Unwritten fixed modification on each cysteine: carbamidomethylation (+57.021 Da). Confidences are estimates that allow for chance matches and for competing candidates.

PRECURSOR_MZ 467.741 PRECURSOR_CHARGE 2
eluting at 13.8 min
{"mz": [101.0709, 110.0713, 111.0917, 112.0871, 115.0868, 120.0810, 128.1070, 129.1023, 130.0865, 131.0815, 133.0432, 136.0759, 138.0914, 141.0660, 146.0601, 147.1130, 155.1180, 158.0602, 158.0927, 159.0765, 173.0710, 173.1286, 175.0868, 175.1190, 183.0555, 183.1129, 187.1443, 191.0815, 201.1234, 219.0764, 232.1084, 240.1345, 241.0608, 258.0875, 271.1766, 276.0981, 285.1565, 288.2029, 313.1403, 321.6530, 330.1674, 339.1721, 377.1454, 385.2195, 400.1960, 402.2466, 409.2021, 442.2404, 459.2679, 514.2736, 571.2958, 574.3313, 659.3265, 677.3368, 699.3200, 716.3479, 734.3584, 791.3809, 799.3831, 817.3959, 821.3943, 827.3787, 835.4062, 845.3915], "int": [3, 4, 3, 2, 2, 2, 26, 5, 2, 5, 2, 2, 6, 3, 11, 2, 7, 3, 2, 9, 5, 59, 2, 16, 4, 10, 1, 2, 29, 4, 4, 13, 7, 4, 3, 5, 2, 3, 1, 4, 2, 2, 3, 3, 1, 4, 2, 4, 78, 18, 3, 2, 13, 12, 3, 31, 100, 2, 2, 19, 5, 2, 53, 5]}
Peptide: VTGW[Dioxidation]GNLR (fairly confident, 90%)
Explained intensity: 68%
Peak annotations: [(112.0871, "imm. R-NH3"), (131.0815, "internal TG-CO"), (141.0660, "internal TG-H2O"), (158.0927, "y1-NH3"), (159.0765, "internal TG"), (173.1286, "a2"), (175.1190, "y1"), (183.1129, "b2-H2O"), (201.1234, "b2"), (240.1345, "b3-H2O"), (271.1766, "y2-NH3"), (276.0981, "internal GW[Dioxidation]"), (285.1565, "internal GNL"), (288.2029, "y2"), (339.1721, "y5(2+)"), (377.1454, "internal TGW[Dioxidation]"), (385.2195, "y3-NH3"), (402.2466, "y3"), (409.2021, "y7-H2O(2+)"), (442.2404, "y4-NH3"), (459.2679, "y4"), (677.3368, "y5"), (734.3584, "y6"), (817.3959, "y7-H2O"), (835.4062, "y7")]

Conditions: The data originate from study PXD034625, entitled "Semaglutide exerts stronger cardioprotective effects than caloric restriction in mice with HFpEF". The sample derives from Mus musculus. Aged female mice were fed a high-fat diet with angiotensin II infusion to model HFpEF, then treated with semaglutide, vehicle or pair feeding, and compared with chow controls. Left ventricle and plasma proteomes were measured. Conditions of this sample: material: blood plasma. The protein sample was treated with trypsin for digestion. Ions fragmented via HCD.